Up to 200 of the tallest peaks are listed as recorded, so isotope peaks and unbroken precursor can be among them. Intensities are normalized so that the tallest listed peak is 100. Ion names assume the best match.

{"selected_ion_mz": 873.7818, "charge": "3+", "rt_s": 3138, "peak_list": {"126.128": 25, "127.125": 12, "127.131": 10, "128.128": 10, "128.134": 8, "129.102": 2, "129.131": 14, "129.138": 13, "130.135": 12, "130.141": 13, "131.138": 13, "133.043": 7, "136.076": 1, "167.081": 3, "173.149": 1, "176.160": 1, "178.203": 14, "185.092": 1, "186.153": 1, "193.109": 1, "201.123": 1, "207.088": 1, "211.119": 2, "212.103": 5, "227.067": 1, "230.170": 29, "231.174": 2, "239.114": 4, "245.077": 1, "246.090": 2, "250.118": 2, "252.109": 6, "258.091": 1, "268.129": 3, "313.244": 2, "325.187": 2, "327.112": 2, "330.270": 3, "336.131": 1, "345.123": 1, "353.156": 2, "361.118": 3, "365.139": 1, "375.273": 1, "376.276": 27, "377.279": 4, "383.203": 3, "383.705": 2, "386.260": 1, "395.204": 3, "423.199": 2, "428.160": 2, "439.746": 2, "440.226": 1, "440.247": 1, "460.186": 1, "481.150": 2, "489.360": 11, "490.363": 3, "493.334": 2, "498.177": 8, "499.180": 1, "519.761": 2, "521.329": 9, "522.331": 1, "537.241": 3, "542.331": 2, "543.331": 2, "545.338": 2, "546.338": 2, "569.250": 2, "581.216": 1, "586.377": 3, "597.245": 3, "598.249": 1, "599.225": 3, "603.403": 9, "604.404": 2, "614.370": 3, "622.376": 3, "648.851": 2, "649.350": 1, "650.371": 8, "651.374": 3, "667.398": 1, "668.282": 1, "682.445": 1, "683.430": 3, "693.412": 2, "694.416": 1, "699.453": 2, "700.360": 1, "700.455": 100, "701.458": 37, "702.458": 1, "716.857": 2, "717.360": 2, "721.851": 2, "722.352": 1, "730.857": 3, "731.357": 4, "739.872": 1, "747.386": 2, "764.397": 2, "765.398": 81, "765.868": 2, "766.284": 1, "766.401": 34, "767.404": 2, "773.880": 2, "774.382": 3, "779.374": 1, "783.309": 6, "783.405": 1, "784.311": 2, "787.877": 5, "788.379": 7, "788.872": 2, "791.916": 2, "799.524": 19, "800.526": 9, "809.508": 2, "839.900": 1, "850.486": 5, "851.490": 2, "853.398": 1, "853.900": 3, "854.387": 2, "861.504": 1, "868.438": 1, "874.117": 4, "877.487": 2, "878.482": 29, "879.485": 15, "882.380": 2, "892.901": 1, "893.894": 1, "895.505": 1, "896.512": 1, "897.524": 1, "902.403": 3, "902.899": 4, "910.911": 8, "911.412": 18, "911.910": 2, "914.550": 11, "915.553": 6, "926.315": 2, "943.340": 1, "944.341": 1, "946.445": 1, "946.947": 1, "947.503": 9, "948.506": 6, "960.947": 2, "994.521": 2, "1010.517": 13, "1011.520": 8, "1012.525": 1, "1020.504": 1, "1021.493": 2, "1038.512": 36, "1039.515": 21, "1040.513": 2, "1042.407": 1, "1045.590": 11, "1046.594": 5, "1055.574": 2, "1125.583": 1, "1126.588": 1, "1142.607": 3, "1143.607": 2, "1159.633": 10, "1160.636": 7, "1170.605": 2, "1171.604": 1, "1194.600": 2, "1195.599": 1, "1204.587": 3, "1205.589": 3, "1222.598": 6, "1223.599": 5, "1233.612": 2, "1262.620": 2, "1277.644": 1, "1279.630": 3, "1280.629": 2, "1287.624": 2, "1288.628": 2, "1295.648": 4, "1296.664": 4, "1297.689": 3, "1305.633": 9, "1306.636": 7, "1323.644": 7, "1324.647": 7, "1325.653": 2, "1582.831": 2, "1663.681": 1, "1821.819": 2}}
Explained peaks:
y1+ +K[TMT6plex]: 376.28
y2+ +I: 489.36
y3+ +N: 603.40
y4+ +P: 700.46
y5+ +V: 799.52
y6+ +D: 914.55
y7+ +M: 1045.59
y8+ +N: 1159.63
y9++ +H: 648.85
b2+ +[TMT6plex]-KY: 521.33
b3+ +E: 650.37
b4+ +D: 765.40
b4++: 383.20
b5+ +I: 878.48
b5++: 439.75
b6+ +C[Carbamidomethyl]: 1038.51
b6++: 519.76
b8+ +PS: 1222.60
b9+ +T: 1323.64
b10++ +H: 730.86
b11++ +N: 787.88
b12++ +M: 853.40
b13++ +D: 910.91
y3-NH3+: 586.38
y4-H2O+: 682.45
y4-NH3+: 683.43
y8-NH3+: 1142.61
b4-H2O+: 747.39
b6-H2O+: 1020.50
b6-NH3+: 1021.49
b8-H2O+: 1204.59
b9-H2O+: 1305.63
b10-H2O++: 721.85
b13-NH3++: 902.40
a1+: 330.27
a2+: 493.33
a3+: 622.38
a5+: 850.49
a6+: 1010.52
a8+: 1194.60
a9+: 1295.65
PS-H2O internal: 167.08
PS internal: 185.09
TH-CO internal: 211.12
PN internal: 212.10
ED-H2O internal: 227.07
TH internal: 239.11
ED internal: 245.08
NM internal: 246.09
HN internal: 252.11
C[Carbamidomethyl]P internal: 258.09
PNI internal: 325.19
C[Carbamidomethyl]PS-H2O internal: 327.11
C[Carbamidomethyl]PS internal: 345.12
THN internal: 353.16
NMD internal: 361.12
PSTH internal: 423.20
NMDV internal: 460.19
HNMD internal: 498.18
PSTHN internal: 537.24
PSTHNM internal: 668.28
imm C(cam): 133.04
imm Y: 136.08
cleaved tag: 230.17
reporter: 126.13
reporter: 127.13
reporter: 127.13
reporter: 128.13
reporter: 128.13
reporter: 129.13
reporter: 129.14
reporter: 130.14
reporter: 130.14
reporter: 131.14
cleaved tag isotope: 231.17
y1+ isotope: 377.28
b4++ isotope: 383.71
b5++ isotope: 440.25
y2+ isotope: 490.36
HNMD internal isotope: 499.18
b2+ isotope: 522.33
y3+ isotope: 604.40
y9++ isotope: 649.35
b3+ isotope: 651.37
y4+ isotope: 701.46
y4+ 2nd isotope: 702.46
b10-H2O++ isotope: 722.35
b10++ isotope: 731.36
b4+ isotope: 766.40
b4+ 2nd isotope: 767.40
b11++ isotope: 788.38
y5+ isotope: 800.53
a5+ isotope: 851.49
b12++ isotope: 853.90
b5+ isotope: 879.49
b13-NH3++ isotope: 902.90
y6+ isotope: 915.55
a6+ isotope: 1011.52
a6+ 2nd isotope: 1012.53
b6+ isotope: 1039.52
b6+ 2nd isotope: 1040.51
y7+ isotope: 1046.59
y8-NH3+ isotope: 1143.61
y8+ isotope: 1160.64
a8+ isotope: 1195.60
b8-H2O+ isotope: 1205.59
b8+ isotope: 1223.60
b9-H2O+ isotope: 1306.64
b9+ isotope: 1324.65
b9+ 2nd isotope: 1325.65
Potential peptides:
1. [TMT6plex]-KYEDIC[Carbamidomethyl]PSTHNMDVPNIK[TMT6plex] (confidence 0.70)
2. K[TMT6plex]YEDIC[Carbamidomethyl]PSTHNMDVPNIK[TMT6plex] (confidence 0.30)
Positional isomers that this scan does not fully resolve.
Neutral mass: 2618.324 Da

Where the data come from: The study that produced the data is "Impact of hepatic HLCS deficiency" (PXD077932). Source organism: Mus musculus. Experimental condition: run type: fraction series; material: liver; genotype: Hlcs floxed; time: 24 h fasted; tmt mix: eGFP-injected control and iCre-injected Hlcs liver knockout; fraction: 13. The peptides result from digestion with trypsin. The mass spectrometer used was Orbitrap Fusion Lumos, with HCD as the fragmentation method.